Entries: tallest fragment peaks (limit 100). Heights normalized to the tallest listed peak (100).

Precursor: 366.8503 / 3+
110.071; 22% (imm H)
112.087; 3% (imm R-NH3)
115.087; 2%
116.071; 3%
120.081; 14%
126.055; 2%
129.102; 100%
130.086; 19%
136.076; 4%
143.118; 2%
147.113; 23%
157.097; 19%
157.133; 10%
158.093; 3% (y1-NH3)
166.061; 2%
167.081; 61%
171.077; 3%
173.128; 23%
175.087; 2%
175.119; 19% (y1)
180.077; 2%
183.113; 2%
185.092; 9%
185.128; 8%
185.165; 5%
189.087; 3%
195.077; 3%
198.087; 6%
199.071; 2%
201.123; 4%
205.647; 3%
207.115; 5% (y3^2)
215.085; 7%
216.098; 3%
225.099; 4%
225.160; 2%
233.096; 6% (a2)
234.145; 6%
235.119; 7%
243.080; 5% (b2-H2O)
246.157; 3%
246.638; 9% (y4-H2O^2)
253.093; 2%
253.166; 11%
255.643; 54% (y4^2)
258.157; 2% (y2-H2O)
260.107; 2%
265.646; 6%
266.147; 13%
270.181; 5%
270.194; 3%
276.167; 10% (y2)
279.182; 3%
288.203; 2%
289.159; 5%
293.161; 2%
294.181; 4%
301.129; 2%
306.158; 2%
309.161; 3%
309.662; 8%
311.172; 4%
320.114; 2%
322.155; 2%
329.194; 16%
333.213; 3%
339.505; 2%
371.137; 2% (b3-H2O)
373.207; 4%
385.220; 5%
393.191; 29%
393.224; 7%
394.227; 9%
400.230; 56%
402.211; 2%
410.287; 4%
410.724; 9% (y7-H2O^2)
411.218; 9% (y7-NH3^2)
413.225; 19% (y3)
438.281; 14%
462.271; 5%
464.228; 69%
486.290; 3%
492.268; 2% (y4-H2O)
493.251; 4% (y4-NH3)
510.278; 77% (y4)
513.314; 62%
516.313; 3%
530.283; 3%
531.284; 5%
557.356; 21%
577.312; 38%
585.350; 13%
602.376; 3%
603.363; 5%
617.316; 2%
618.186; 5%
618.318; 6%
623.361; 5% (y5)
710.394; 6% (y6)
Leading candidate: EMQSIPHTR
Chance of being right: 99%
Formula: C45H75N15O15S | Theoretical neutral mass: 1097.5288 Da | Precursor mass error: +0.3 ppm | Backbone bonds with an ion: 6 of 8 | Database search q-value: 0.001 | Organism: Dehalobacter restrictus | Order not fixed by the main ion series: E1-Q3

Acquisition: The sample comes from Dehalobacter restrictus. Cell-free extracts and soluble and membrane fractions from cultures grown on H2 with tetrachloroethene were analysed by discovery shotgun proteomics. These runs guided peptide selection for a targeted, heavy-peptide quantification. Peptides were produced with trypsin as the protease. The mass spectrometer used was Orbitrap Exploris 480, with HCD as the fragmentation method.